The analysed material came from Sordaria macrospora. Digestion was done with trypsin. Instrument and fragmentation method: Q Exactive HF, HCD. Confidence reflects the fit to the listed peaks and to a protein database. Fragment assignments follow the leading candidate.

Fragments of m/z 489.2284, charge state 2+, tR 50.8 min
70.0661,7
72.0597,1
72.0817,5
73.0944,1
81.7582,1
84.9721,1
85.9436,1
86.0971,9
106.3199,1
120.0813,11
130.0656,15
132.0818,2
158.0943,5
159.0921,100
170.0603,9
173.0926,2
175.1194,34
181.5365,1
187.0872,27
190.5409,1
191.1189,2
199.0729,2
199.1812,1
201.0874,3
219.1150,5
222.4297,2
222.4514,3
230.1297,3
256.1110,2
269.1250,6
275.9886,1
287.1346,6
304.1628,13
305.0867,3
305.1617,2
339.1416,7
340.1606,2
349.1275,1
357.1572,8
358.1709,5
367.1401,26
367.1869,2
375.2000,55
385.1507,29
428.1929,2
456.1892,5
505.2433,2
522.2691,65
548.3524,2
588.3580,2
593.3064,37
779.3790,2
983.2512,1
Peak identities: y1 +R = 175.12, y2 +E = 304.16, y3 +A = 375.20, y4 +F = 522.27, y5 +A = 593.31, y6 +W = 779.38, b2 +[Gln->pyro-Glu]-QS = 199.07, b3 +W = 385.15, b4 +A = 456.19, y1-NH3 = 158.09, y2-NH3 = 287.13, y3-NH3 = 358.17, y4-NH3 = 505.24, b3-H2O = 367.14, a3 = 357.16, a4 = 428.19, int. AE-CO = 173.09, int. AF-CO = 191.12, int. AE = 201.09, int. AF = 219.12, immonium F = 120.08, immonium W = 159.09
Proposed peptide: [Gln->pyro-Glu]-QSWAFAER, probability 0.99
Molecular formula: C45H60N12O13; Error: +2.0 ppm; Intensity explained: 77%; From protein: Proteasome subunit beta (SMACR_00313, A0A8S9A878); Position in protein: 249-256; Species: Sordaria macrospora; Neutral mass: 976.442 Da; Stretches of unproven order: Q1-S2